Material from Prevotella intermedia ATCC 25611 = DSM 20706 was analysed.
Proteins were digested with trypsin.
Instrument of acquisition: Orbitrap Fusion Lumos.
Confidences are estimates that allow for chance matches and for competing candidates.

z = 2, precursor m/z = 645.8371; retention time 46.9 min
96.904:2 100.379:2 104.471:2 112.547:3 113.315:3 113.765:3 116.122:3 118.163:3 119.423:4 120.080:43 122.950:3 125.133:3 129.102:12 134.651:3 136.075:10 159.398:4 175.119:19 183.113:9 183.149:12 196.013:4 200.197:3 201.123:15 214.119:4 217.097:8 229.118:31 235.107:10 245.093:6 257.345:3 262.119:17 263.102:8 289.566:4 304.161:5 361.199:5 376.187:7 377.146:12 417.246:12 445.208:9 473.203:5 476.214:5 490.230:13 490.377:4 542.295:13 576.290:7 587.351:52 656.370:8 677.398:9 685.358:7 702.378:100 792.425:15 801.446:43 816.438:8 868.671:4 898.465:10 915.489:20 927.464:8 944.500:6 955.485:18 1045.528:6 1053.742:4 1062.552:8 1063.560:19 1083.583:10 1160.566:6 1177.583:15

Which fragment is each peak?
175.119: y1+
304.161: y2+
417.246: y3+
587.351: y5+
702.378: y6+
801.446: y7+
915.489: y8+
1062.552: y9+
1177.583: y10+
229.118: b2+
376.187: b3+
490.230: b4+
685.358: y6-NH3+
898.465: y8-NH3+
1045.528: y9-NH3+
1160.566: y10-NH3+
473.203: b4-NH3+
201.123: a2+
214.119: int NV
235.107: int DF-CO
262.119: int FN
263.102: int DF
377.146: int DFN
476.214: int DFNV
120.080: imm. F

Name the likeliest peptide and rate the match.
IDFNVN[Deamidated]GILER
Estimated confidence: 99%